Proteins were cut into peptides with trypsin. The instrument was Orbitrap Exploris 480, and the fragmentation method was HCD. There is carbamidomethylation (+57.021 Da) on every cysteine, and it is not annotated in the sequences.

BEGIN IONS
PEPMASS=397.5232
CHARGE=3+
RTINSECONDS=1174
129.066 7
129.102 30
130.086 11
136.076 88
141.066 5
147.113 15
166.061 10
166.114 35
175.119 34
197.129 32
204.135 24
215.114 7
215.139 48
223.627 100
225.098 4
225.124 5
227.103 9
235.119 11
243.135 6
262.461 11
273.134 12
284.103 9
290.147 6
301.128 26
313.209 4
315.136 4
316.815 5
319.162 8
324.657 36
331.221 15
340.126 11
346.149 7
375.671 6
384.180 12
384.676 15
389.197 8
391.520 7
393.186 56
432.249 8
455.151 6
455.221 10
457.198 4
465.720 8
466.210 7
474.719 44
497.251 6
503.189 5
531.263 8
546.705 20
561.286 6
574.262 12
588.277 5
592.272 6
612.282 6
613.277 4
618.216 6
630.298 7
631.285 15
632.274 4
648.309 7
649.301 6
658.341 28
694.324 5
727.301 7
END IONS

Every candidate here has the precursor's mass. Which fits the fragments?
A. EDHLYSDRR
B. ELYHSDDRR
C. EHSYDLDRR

Answer: B, ELYHSDDRR.

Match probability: 0.99
Marked peaks:
223.627 → y3^2
136.076 → immonium Y
393.186 → y6^2
215.139 → a2
474.719 → y7^2
324.657 → y5^2
166.114 → y2^2
175.119 → y1
301.128 → internal-YH
331.221 → y2
384.676 → y6-17^2
631.285 → y5-17
273.134 → internal-YH-28
384.180 → y6-18^2
340.126 → internal-HSD
262.461 → y6^3
531.263 → y8^2
215.114 → y3-17^2
727.301 → b6-18
391.520 → parent-18^3
466.210 → y7-17^2
648.309 → y5
455.151 → internal-HSDD
612.282 → b5-18
243.135 → b2
316.815 → y7^3
225.124 → b2-18
503.189 → internal-YHSD
225.098 → internal-HS
313.209 → y2-18